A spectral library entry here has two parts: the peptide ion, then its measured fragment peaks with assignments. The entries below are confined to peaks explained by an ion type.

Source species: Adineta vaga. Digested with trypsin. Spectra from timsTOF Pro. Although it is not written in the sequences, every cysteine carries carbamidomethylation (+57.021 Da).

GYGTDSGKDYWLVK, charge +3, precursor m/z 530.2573
246.187 4 y2
504.782 3 y8++
524.258 8 parent-H2O+++
545.340 3 y4
548.304 3 y9++
605.811 18 y10++
647.334 3 y11-H2O++
656.336 15 y11++
675.833 10 y12-H2O++
684.843 100 y12++
708.410 4 y5
721.839 4 b13++
757.867 2 y13-NH3++
823.443 16 y6
Confidence: 0.99

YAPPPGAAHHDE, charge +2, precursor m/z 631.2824
400.148 11 y3
408.173 3 y8-H2O++
417.179 12 y8++
434.215 4 int PGAAH
456.709 2 y9-H2O++
465.708 72 y9++
500.243 2 b10++
505.229 5 y10-H2O++
514.234 100 y10++
519.192 2 y4-H2O
531.264 10 int PPGAAH
537.200 5 y4
736.297 8 y7
815.350 2 y8-H2O
833.352 51 y8
912.396 3 y9-H2O
930.409 37 y9
1027.469 11 y10
1028.465 11 y10 isotope
Confidence: 0.99